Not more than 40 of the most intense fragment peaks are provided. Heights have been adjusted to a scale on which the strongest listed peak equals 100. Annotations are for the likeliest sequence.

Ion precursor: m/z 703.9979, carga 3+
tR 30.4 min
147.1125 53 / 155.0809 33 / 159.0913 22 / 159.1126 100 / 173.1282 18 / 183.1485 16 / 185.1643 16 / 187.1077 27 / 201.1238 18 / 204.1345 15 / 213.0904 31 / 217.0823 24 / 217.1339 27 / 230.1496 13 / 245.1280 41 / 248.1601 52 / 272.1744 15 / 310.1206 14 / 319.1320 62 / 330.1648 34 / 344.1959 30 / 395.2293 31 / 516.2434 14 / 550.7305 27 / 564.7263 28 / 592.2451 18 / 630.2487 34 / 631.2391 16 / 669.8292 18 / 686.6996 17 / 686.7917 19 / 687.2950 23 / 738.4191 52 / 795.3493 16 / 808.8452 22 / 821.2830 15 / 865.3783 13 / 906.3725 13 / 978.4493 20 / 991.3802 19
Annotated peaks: 147.1125: y(1) +K | 248.1601: y(2) +T | 395.2293: y(3) +F | 738.4191: y(6) +PFV | 978.4493: y(17)^2 | 155.0809: b(2) +GP | 821.2830: b(8) | 991.3802: b(10) +LG | 564.7263: b(11)^2 +H | 630.2487: b(12)^2 +M | 686.7917: b(13)^2 +I | 808.8452: b(15)^2 +PF | 230.1496: y(2)-H2O | 344.1959: internal PFV | 687.2950: b(13)^2 iso1
Rank 1: GPSSDSMHLGHMIPFVFTK and a sodium ion in place of a proton (+21.982 Da), position not fixed by the fragments (prob. 0.90)
Protein match: Tryptophan--tRNA ligase, cytoplasmic (WRS1, Q12109) | Organism: Saccharomyces cerevisiae

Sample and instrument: Species of origin: Saccharomyces cerevisiae. The sample: strain: BY4741; material: anti-HA immunoprecipitate of cell lysate; genotype: wild type; treatment: anti-HA immunoprecipitation; medium: YPD; extract: in-gel tryptic digest. Protein digestion was performed with trypsin. Fragment spectra were generated by HCD and measured on Q Exactive HF.